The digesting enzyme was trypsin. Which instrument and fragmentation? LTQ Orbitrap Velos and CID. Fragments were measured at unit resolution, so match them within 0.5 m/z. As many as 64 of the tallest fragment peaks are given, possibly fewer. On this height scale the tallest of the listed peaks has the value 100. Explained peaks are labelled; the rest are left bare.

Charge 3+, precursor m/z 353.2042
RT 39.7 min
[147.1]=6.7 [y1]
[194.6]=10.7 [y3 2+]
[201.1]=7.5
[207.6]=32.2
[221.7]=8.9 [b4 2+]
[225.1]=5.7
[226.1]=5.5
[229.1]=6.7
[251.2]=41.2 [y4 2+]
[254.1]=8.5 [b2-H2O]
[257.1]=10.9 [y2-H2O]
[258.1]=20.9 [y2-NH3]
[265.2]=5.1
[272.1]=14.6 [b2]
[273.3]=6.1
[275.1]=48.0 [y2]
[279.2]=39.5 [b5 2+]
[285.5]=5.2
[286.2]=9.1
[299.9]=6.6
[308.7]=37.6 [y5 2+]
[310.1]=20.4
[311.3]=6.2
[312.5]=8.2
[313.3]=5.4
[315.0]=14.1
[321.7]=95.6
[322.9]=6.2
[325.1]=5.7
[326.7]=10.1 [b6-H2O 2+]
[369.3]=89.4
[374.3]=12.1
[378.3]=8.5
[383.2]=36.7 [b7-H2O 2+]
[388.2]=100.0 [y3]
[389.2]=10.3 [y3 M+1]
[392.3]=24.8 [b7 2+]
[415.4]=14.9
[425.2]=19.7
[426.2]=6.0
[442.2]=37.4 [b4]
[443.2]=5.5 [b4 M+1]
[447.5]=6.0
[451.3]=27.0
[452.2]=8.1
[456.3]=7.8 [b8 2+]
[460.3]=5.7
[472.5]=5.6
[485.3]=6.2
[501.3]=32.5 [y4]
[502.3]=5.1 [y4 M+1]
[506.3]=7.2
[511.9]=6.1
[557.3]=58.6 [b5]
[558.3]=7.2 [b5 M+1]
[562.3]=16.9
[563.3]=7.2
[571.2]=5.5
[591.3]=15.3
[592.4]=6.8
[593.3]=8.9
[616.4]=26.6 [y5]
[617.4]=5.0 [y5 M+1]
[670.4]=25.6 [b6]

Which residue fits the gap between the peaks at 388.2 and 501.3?
The peaks are 113.1 apart, matching leucine or isoleucine (L/I) with residue mass 113.1.

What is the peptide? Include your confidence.
1. DRAVDLIQK 0.99

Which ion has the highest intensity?
m/z 388.2 is y3: the last 3 residues (IQK), charge 1+.

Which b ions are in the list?
b2, b4, b5, b6, b7 and b8.